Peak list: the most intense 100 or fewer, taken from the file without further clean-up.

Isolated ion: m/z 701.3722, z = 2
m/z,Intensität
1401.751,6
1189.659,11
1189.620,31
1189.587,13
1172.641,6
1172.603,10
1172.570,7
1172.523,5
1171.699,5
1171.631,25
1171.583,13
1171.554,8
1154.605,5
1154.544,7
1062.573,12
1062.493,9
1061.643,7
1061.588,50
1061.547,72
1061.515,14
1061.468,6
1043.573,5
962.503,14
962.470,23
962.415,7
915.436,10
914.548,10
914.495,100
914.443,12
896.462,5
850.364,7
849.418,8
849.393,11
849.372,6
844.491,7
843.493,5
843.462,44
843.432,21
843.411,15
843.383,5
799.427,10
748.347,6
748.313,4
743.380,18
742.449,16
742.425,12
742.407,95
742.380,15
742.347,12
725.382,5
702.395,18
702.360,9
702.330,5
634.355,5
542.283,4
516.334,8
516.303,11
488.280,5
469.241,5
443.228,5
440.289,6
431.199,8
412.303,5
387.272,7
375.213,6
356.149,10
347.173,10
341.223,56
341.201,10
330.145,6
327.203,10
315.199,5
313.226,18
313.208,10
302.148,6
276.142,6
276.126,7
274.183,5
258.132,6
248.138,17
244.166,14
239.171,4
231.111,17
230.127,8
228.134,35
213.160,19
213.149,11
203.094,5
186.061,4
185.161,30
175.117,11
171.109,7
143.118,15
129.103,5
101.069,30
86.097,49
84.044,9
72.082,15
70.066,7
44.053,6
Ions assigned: 175.117 (y1 +R) | 274.183 (y2 +V) | 387.272 (y3 +I) | 516.303 (y4 +E) | 742.407 (y6 +PE) | 843.462 (y7 +T) | 914.495 (y8 +A) | 1061.547 (y9 +F) | 1189.620 (y10 +Q) | 213.160 (b2 +IV) | 341.223 (b3 +Q) | 488.280 (b4 +F) | 725.382 (y6-NH3) | 896.462 (y8-H2O) | 1043.573 (y9-H2O) | 1171.631 (y10-H2O) | 1172.603 (y10-NH3) | 542.283 (b5-NH3) | 185.161 (a2) | 313.226 (a3) | 228.134 (int. VQ) | 347.173 (int. QFA) | 356.149 (int. PEE) | 70.066 (imm(P)) | 72.082 (imm(V)) | 84.044 (imm(E-H2O)) | 86.097 (imm(L/I)) | 101.069 (imm(Q))
Candidates, best first:
1. IVQFATPEEIVR | confident, 99%
Mods: none; Monoisotopic mass: 1400.7664 Da; Error: -26.0 ppm; Explained intensity: 51%; Backbone bonds with an ion: 9 of 11; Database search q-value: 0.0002; From protein: ABC-type quaternary amine transporter (Lreu_0186, A5VHY2); Protein's organism: Limosilactobacillus reuteri; Precursor neutral mass: 1400.730 Da; Order not shown by the fragments: I1-V2, P7-E8

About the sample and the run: Experimental condition: organism: Lactobacillus reuteri; strain: ATCC 23272; material: cell pellet; time: 60 h growth; medium: MRS broth, anaerobic. The proteins underwent trypsin digestion. Measurements were performed with TripleTOF 5600 as the instrument.